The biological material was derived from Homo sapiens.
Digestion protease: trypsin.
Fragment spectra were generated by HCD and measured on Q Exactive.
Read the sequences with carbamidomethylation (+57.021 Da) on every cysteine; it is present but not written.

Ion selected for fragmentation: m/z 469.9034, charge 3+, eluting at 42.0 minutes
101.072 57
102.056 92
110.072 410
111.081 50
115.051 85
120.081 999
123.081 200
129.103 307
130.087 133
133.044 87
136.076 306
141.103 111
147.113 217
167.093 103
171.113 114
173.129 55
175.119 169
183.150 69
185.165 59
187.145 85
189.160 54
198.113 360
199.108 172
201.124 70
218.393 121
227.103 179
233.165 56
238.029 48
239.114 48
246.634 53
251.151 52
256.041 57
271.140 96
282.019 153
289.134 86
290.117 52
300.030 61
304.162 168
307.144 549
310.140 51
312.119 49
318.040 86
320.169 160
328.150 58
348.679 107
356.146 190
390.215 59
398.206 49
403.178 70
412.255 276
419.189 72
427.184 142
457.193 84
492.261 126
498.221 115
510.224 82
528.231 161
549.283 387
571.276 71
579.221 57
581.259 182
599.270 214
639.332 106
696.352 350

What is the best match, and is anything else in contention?
TPEEAALFK(gg)CK - secure, 99%

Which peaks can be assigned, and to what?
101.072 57 n/a
102.056 92 imm E
110.072 410 n/a
111.081 50 n/a
115.051 85 n/a
120.081 999 imm F
123.081 200 n/a
129.103 307 y1-H2O
130.087 133 y1-NH3
133.044 87 imm C(cam)
136.076 306 n/a
141.103 111 n/a
147.113 217 y1
167.093 103 n/a
171.113 114 a2
173.129 55 n/a
175.119 169 n/a
183.150 69 n/a
185.165 59 n/a
187.145 85 n/a
189.160 54 n/a
198.113 360 n/a
199.108 172 b2
201.124 70 n/a
218.393 121 n/a
227.103 179 internal PE
233.165 56 n/a
238.029 48 n/a
239.114 48 n/a
246.634 53 n/a
251.151 52 n/a
256.041 57 n/a
271.140 96 n/a
282.019 153 n/a
289.134 86 y2-H2O
290.117 52 y2-NH3
300.030 61 n/a
304.162 168 n/a
307.144 549 y2
310.140 51 b3-H2O
312.119 49 n/a
318.040 86 n/a
320.169 160 n/a
328.150 58 b3
348.679 107 y4²⁺
356.146 190 internal PEE
390.215 59 internal FK(gg)
398.206 49 n/a
403.178 70 internal K(gg)C
412.255 276 n/a
419.189 72 n/a
427.184 142 internal PEEA
457.193 84 b4
492.261 126 n/a
498.221 115 internal PEEAA
510.224 82 b5-H2O
528.231 161 b5
549.283 387 y3
571.276 71 a6
579.221 57 n/a
581.259 182 b6-H2O
599.270 214 b6
639.332 106 n/a
696.352 350 y4

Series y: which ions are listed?
y1, y2, y3 and y4.